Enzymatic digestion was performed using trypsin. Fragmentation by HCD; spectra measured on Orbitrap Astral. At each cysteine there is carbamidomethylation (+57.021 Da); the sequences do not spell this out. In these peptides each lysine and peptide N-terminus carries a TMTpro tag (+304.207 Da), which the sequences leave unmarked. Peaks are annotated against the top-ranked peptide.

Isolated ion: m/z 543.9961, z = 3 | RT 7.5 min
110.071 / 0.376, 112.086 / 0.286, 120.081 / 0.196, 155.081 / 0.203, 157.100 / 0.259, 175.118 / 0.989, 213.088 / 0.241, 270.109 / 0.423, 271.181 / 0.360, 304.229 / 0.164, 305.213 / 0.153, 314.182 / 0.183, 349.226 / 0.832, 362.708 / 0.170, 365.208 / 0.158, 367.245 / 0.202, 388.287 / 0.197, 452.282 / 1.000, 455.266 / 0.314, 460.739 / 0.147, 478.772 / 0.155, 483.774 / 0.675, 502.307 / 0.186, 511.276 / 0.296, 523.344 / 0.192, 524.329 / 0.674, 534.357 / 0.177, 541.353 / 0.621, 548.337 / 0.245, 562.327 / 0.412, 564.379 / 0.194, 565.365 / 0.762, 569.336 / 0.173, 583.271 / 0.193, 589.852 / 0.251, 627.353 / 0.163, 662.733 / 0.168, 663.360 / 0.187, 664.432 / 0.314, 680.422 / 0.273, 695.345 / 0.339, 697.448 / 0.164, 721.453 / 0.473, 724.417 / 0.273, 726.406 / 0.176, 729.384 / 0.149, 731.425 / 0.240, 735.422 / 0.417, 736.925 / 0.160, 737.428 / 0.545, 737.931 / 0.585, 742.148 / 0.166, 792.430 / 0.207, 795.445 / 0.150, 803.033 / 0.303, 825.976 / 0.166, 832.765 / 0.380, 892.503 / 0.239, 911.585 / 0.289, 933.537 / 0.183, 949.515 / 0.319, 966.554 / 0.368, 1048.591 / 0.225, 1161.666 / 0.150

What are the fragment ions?
112.086  immonium R-NH3
120.081  immonium F
155.081  int GP
175.118  y1+
213.088  int PD
270.109  int GPD
271.181  y4++
305.213  cleaved tag
349.226  y6++
367.245  int PLR
452.282  b1+
455.266  y8++
483.774  y9++
523.344  y4-H2O+
524.329  y4-NH3+
541.353  y4+
565.365  b2+
589.852  y11++
664.432  b3+
680.422  y6-NH3+
697.448  y6+
721.453  b4+
795.445  y7-NH3+
892.503  y8-NH3+
933.537  b6+
949.515  y9-NH3+
966.554  y9+
1048.591  y10-NH3+
1161.666  y11-NH3+

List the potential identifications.
FLVGPDGVPLRR
ID confidence: 0.99

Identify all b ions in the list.
b1, b2, b3, b4 and b6.

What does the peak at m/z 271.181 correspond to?
m/z 271.181 is y4++: the last 4 residues (PLRR), charge 2+.

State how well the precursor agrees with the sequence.
The m/z calculates to 543.9968, so the error is -1.4 ppm.